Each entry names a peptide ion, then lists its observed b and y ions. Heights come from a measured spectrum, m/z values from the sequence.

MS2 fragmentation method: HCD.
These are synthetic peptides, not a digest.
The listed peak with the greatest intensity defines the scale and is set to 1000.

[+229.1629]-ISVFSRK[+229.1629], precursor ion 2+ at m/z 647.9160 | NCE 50
343.254	740 b1
376.276	880 y1
430.286	1000 b2
529.355	370 b3
676.423	270 b4
763.455	170 b5
952.578	100 y6

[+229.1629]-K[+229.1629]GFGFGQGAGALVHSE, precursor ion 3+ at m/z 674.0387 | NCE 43
148.060	10 y1
235.092	40 y2
294.218	10 b1²⁺
322.728	10 b2²⁺
372.151	140 y3
396.263	30 b3²⁺
424.773	50 b4²⁺
471.220	10 y4
498.308	80 b5²⁺
526.818	90 b6²⁺
587.428	50 b1
590.848	230 b7²⁺
619.358	490 b8²⁺
644.450	20 b2
654.877	350 b9²⁺
683.388	1000 b10²⁺
718.906	410 b11²⁺
775.448	40 b12²⁺
791.518	20 b3
848.539	20 b4
995.608	30 b5
1052.629	30 b6
1180.688	20 b7
1365.768	20 b10

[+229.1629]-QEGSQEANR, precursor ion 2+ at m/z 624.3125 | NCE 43
175.119	1000 y1
289.162	140 y2
358.229	660 b1
360.199	680 y3
487.271	460 b2
489.242	180 y4
544.293	390 b3
631.325	500 b4
759.383	570 b5
761.354	710 y7
888.426	680 b6
890.396	390 y8
959.463	190 b7

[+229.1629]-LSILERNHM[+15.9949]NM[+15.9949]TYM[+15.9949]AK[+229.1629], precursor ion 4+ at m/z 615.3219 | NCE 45
343.254	240 b1
376.276	940 y1
398.238	130 b8³⁺
430.286	340 b2
447.250	110 b9³⁺
447.313	1000 y2
471.303	210 b6²⁺
485.264	180 b10³⁺
528.324	480 b7²⁺
534.276	30 b11³⁺
543.370	340 b3
594.348	220 y3
596.854	890 b8²⁺
656.454	160 b4
670.371	90 b9²⁺
727.393	150 b10²⁺
757.412	50 y4
785.497	140 b5
858.459	20 y5
941.598	30 b6
1055.641	40 b7
1192.700	20 b8

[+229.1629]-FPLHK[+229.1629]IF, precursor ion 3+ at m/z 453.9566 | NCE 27
279.170	98 y2
362.721	854 b4²⁺
377.239	293 b1
387.247	244 y4²⁺
474.291	49 b2
492.316	49 y6²⁺
541.350	366 b5²⁺
587.375	1000 b3
636.428	463 y3
773.487	146 y4

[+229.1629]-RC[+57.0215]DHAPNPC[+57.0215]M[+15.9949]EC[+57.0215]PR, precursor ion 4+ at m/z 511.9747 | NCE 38
175.119	40 y1
266.801	10 b4³⁺
272.172	90 y2
290.480	20 b5³⁺
331.168	340 b3²⁺
360.845	100 b7³⁺
386.271	10 b1
393.196	50 b8³⁺
399.698	270 b4²⁺
432.202	120 y3
434.659	30 y6²⁺
435.216	440 b5²⁺
483.186	190 y7²⁺
483.742	50 b6²⁺
540.764	1000 b7²⁺
561.245	170 y4
589.290	20 b8²⁺
661.329	100 b3
708.280	130 y5
798.388	20 b4
868.311	50 y6
869.425	20 b5
965.364	20 y7

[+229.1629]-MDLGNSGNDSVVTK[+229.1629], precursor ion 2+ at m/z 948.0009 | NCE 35
361.211	253 b1
376.276	520 y1
476.238	1000 b2
477.323	573 y2
576.392	493 y3
589.322	240 b3
646.343	133 b4
675.460	67 y4
760.386	200 b5
762.492	547 y5
847.418	107 b6
877.519	107 y6
904.440	53 b7
991.562	40 y7
1018.482	80 b8
1048.584	133 y8
1133.509	413 b9
1135.616	93 y9
1220.542	120 b10
1249.659	67 y10
1306.680	173 y11
1319.610	160 b11
1418.678	133 b12
1419.764	253 y12
1519.726	67 b13
1534.791	40 y13

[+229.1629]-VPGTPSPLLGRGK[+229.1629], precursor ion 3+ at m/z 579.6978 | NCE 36
329.239	350 b1
376.276	10 y1
433.297	40 y2
485.324	30 y7²⁺
577.366	120 y9²⁺
584.361	50 b4
627.890	30 y10²⁺
646.420	10 y4
652.898	10 b11²⁺
656.401	40 y11²⁺
704.927	1000 y12²⁺
768.445	50 b6
969.641	30 y7
978.582	20 b8
1056.673	10 y8
1153.725	50 y9

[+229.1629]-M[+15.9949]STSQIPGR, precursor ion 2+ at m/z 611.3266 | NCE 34
175.119	600 y1
232.140	55 y2
329.193	1000 y3
377.206	364 b1
442.277	127 y4
464.238	73 b2
565.285	146 b3
570.336	800 y5
652.317	73 b4
657.368	273 y6
758.416	400 y7
780.376	364 b5
845.448	455 y8
893.460	527 b6
1047.534	73 b8

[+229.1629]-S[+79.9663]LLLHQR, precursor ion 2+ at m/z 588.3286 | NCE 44
175.119	1000 y1
303.178	200 y2
397.169	130 b1
440.236	210 y3
553.320	200 y4
623.337	110 b3
666.405	80 y5
736.421	70 b4
779.489	110 y6

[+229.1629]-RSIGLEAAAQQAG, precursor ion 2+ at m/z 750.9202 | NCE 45
147.076	110 y2
275.135	10 y3
386.271	140 b1
443.271	1000 b6²⁺
473.303	50 b2
478.790	610 b7²⁺
514.309	360 b8²⁺
549.827	70 b9²⁺
586.387	20 b3
613.856	30 b10²⁺
643.409	80 b4
756.493	80 b5
885.536	290 b6
956.573	130 b7
1027.610	90 b8
1098.647	50 b9
1226.705	20 b10

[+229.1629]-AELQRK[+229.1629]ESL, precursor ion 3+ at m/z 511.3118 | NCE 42
132.102	120 y1
219.134	130 y2
301.207	380 b1
414.250	110 b5²⁺
430.250	1000 b2
495.301	170 y6²⁺
543.334	500 b3
551.843	230 y7²⁺
616.364	110 y8²⁺
671.393	200 b4
705.434	170 y4
827.494	80 b5